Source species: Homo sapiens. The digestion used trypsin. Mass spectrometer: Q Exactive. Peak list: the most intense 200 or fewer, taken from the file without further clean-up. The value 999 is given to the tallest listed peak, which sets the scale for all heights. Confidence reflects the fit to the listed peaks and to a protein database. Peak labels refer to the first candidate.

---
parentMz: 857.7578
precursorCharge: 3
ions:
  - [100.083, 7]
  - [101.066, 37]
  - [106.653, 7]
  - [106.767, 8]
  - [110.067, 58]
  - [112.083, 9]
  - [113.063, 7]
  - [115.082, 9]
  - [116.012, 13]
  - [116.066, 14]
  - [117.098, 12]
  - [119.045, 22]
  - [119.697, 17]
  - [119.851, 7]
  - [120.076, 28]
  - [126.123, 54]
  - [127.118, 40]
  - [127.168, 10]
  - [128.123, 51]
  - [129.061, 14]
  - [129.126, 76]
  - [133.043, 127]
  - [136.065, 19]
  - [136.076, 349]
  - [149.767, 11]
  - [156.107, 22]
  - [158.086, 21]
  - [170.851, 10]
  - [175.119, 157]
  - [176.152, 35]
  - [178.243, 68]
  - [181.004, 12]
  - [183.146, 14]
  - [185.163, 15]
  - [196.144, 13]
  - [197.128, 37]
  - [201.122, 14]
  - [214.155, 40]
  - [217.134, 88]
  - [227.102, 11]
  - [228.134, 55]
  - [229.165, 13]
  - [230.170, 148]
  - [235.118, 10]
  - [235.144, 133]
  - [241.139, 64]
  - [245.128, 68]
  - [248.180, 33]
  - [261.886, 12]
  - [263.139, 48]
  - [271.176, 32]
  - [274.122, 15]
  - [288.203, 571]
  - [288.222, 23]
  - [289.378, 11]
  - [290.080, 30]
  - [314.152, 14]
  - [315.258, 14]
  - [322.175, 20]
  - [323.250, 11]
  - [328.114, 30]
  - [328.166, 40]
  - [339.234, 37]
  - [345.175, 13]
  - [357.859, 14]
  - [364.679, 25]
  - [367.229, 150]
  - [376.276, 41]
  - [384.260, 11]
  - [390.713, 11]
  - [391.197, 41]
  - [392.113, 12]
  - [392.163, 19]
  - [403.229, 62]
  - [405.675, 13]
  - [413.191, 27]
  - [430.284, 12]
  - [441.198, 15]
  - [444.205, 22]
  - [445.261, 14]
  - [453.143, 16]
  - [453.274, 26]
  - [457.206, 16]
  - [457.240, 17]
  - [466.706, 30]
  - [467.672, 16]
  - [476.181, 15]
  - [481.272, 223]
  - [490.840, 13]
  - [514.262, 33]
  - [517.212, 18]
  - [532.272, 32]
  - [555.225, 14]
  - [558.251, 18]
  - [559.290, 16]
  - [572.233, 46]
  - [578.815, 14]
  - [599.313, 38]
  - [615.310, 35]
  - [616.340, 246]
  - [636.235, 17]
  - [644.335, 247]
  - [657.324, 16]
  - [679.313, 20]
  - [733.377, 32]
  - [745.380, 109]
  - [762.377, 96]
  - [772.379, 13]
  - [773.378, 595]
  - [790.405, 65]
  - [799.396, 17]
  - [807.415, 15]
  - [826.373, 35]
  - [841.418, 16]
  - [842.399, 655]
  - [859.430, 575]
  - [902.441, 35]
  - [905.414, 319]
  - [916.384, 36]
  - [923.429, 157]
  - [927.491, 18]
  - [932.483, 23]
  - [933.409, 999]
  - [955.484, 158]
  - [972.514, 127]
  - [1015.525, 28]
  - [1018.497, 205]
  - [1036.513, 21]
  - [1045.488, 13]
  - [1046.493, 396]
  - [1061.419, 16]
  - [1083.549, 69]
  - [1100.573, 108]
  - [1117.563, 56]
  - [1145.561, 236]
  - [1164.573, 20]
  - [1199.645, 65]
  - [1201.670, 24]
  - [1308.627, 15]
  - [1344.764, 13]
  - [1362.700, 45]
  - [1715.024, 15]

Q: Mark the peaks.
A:
- y(1) +R, 175.119
- y(2) +L, 288.203
- y(3) +D, 403.229
- y(4) +E, 532.272
- y(5) +M[Oxidation], 679.313
- y(6) +F, 826.373
- y(7) +P, 923.429
- y(8) +L, 1036.513
- y(9) +Q, 1164.573
- b(1) +[TMT6plex]-H, 367.229
- b(2) +N, 481.272
- b(2)++, 241.139
- b(3) +Y, 644.335
- b(4) +E, 773.378
- b(5) +C[Carbamidomethyl], 933.409
- b(6) +L, 1046.493
- b(7) +V, 1145.561
- b(8) +Y, 1308.627
- y(2)-NH3, 271.176
- y(4)-H2O, 514.262
- y(5)-CH4SO, 615.310
- y(6)-CH4SO, 762.377
- y(7)-CH4SO, 859.430
- y(7)-H2O, 905.414
- y(8)-CH4SO, 972.514
- y(8)-H2O, 1018.497
- y(9)-CH4SO, 1100.573
- y(10)-CH4SO, 1199.645
- y(11)-CH4SO, 1362.700
- b(5)-NH3, 916.384
- a(1), 339.234
- a(2), 453.274
- a(3), 616.340
- a(4), 745.380
- a(7), 1117.563
- internal PF-CO, 217.134
- internal VQ, 228.134
- internal VY-CO, 235.144
- internal PF, 245.128
- internal VY, 263.139
- internal C[Carbamidomethyl]L, 274.122
- internal EC[Carbamidomethyl], 290.080
- internal YVQ, 391.197
- internal M[Oxidation]ED, 392.113
- internal PFM[Oxidation], 392.163
- internal YEC[Carbamidomethyl], 453.143
- internal PFM[Oxidation]ED, 636.235
- imm. C(cam), 133.043
- imm. Y, 136.076
- intact tag, 230.170
- tag reporter, 126.123
- tag reporter, 127.118
- tag reporter, 128.123
- tag reporter, 129.126

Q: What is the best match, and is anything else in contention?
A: [TMT6plex]-HNYEC[Carbamidomethyl]LVYVQLPFM[Oxidation]EDLR [confident]